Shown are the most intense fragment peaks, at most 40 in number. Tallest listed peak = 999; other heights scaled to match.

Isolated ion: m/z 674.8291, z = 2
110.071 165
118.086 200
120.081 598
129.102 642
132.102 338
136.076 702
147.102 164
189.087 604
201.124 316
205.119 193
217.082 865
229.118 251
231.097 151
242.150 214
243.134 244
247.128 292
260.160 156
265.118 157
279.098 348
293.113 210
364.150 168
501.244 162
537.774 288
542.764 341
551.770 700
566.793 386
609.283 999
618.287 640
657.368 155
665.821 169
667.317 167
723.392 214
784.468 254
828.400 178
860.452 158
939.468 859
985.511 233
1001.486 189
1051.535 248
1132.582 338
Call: SEFFRSGKYDL
Confidence: 99%
Precursor mass error: -1.7 ppm; Bond coverage: 6 of 10; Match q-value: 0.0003; From protein: Alpha-enolase (ENO1, P06733); Residues: 249-259; Taxon: Homo sapiens; Order not shown by the fragments: S1-E2, F4-R5, S6-K8
Peak identities:
| m/z | ion |
|---|---|
| 132.10 | y1 |
| 247.13 | y2 |
| 985.51 | y8 |
| 1132.58 | y9 |
| 566.79 | y9^2+ |
| 217.08 | b2 |
| 364.15 | b3 |
| 667.32 | b5 |
| 939.47 | b8 |
| 551.77 | b9^2+ |
| 609.28 | b10^2+ |
| 229.12 | y2-H2O |
| 542.76 | b9-H2O^2+ |
| 189.09 | a2 |
| 665.82 | parent-H2O^2+ |
| 279.10 | int(YD) |
| 120.08 | imm(F) |
| 136.08 | imm(Y) |

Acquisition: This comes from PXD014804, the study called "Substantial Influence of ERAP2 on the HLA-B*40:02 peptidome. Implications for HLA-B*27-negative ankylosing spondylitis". Organism of origin: Homo sapiens. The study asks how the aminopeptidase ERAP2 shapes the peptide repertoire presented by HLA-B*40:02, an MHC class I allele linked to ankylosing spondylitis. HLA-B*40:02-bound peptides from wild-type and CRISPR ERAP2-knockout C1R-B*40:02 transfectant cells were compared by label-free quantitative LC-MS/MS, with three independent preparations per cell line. Conditions of this sample: strain: HMy2.C1R transfected with HLA-B*40:02; material: B lymphoblastoid cells; extract: HLA class I-bound peptides (W6/32 immunoaffinity, acid elution). A protease was not used on the sample before the peptides were measured. Instrument: Q Exactive; fragmentation: HCD.